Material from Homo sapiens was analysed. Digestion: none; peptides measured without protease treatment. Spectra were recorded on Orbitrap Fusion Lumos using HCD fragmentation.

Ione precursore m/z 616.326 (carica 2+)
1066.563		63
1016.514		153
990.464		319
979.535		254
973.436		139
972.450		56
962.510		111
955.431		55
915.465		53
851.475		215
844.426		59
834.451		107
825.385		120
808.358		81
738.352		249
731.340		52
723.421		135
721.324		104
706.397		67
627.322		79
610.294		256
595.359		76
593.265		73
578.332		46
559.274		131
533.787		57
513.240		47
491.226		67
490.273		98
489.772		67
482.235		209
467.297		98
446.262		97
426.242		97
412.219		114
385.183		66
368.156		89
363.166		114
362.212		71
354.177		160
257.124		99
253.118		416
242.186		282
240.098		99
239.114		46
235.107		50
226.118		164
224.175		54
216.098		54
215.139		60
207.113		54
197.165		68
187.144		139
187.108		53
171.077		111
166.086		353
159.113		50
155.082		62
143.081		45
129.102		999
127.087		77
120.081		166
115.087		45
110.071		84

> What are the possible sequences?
{"KLPQQQQQSF": "confident"}

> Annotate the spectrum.
  120.08 F immonium
  166.09 y1
  216.10 internal-QS
  224.18 b2-H2O
  226.12 internal-PQ
  235.11 y2-H2O
  242.19 b2
  253.12 y2
  257.12 internal-QQ
  354.18 internal-PQQ
  362.21 b6^2
  363.17 y3-H2O
  385.18 internal-QQQ
  426.24 b7^2
  467.30 b4
  482.24 internal-PQQQ
  490.27 b8^2
  491.23 y4-H2O
  513.24 internal-QQQQ
  533.79 b9^2
  578.33 b5-NH3
  595.36 b5
  610.29 internal-PQQQQ
  706.40 b6-NH3
  723.42 b6
  738.35 internal-PQQQQQ
  834.45 b7-NH3
  851.48 b7
  962.51 b8-NH3
  972.45 y8-H2O
  973.44 y8-NH3
  979.54 b8
  990.46 y8
  1066.56 b9

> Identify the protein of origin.
Prospero homeobox protein 1 (PROX1, Q92786), residues 212 to 221.

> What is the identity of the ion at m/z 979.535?
m/z 979.535 is b8: the first 8 residues (KLPQQQQQ), charge 1+.

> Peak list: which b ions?
b2, b4, b5, b6, b7, b8 and b9.

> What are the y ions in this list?
y1, y2 and y8.